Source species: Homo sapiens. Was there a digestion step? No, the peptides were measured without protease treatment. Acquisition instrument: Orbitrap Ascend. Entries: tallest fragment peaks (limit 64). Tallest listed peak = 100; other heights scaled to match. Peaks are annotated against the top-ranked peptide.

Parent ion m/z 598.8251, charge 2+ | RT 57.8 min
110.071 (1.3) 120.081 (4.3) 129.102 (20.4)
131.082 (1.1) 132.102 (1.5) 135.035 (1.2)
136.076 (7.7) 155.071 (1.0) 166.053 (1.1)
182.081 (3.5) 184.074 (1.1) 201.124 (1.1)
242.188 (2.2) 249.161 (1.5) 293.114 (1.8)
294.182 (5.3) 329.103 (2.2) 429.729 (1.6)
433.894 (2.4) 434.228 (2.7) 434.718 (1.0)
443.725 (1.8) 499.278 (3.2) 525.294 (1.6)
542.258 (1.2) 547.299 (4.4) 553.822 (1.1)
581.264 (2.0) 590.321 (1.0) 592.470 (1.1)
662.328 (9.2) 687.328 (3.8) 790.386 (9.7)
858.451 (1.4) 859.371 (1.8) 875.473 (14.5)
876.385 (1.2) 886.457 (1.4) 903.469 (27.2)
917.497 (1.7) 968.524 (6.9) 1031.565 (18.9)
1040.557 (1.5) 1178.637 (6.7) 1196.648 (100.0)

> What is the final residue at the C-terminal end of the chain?
F, that is, phenylalanine.

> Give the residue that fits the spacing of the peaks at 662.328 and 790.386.
The gap comes to 128.058. The residue that fits is glutamine (Q), residue mass 128.059.

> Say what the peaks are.
y(2)+ at 294.182, b(4)+ at 547.299, b(5)+ at 662.328, b(6)+ at 790.386, b(7)+ at 903.469, b(8)+ at 1031.565, b(7)-NH3++ at 443.725, a(7)+ at 875.473, prec+ at 1196.648, F immonium at 120.081

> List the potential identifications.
{"RKFDDQLKF": "99%"}

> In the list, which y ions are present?
y2.

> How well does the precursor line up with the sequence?
Calc. m/z 598.8248, error +0.6 ppm.

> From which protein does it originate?
Rho GTPase-activating protein 5 (ARHGAP5, Q13017), residues 171 to 179.

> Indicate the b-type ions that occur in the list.
b4, b5, b6, b7 and b8.